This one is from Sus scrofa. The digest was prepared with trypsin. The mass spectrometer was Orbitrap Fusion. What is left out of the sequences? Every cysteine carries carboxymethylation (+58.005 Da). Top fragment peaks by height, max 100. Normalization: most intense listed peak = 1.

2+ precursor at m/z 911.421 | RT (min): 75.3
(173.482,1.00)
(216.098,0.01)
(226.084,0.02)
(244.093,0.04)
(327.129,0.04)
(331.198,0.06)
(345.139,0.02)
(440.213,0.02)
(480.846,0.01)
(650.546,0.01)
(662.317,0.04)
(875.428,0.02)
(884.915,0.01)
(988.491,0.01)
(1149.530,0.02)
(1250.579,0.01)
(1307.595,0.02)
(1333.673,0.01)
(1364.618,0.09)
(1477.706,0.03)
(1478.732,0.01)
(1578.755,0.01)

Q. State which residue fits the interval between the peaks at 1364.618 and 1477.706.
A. A residue mass of 113.084, that of leucine or isoleucine (L/I), matches the observed gap of 113.088.

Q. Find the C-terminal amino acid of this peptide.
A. It is lysine (K).

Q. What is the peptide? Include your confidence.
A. NETLGGTCLNVGCIPSK (prob. 99%)

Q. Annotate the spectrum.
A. 1364.618 [y13] | 331.198 [y3] | 327.129 [b3-H2O] | 244.093 [b2] | 662.317 [y6] | 1477.706 [y14] | 875.428 [y8] | 345.139 [b3] | 1307.595 [y12] | 440.213 [b4-H2O] | 226.084 [b2-H2O] | 1149.530 [y10] | 216.098 [a2] | 1578.755 [y15] | 1250.579 [y11]